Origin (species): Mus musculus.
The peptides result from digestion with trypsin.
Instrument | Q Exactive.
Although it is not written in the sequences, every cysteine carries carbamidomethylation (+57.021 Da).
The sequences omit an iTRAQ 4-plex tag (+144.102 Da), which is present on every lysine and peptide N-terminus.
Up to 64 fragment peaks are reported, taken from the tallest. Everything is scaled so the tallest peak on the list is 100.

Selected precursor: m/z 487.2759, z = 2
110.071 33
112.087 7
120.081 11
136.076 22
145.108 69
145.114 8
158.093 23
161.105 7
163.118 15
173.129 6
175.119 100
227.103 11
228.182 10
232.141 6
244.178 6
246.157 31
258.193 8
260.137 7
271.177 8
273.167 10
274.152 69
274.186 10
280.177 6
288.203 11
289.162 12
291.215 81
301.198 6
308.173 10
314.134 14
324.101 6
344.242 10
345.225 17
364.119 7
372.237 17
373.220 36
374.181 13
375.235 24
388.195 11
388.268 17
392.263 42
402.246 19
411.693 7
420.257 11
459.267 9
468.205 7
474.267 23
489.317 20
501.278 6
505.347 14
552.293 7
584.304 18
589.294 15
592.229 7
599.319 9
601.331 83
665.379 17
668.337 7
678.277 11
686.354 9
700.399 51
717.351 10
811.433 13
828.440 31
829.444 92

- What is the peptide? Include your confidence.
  {"EVPESLR": 0.95}

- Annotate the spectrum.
  imm. R-NH3 at 112.09; tag ion at 145.11; y1-NH3 at 158.09; y1 at 175.12; a1 at 246.16; y2-NH3 at 271.18; b1 at 274.15; y2 at 288.20; int(PES) at 314.13; a2 at 345.23; b2 at 373.22; y3 at 375.24; y5-NH3 at 584.30; b4 at 599.32; y5 at 601.33; b5-H2O at 668.34; b5 at 686.35; y6 at 700.40

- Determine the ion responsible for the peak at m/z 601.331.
  The m/z 601.331 peak is y5, meaning the last 5 residues (PESLR), charge 1+.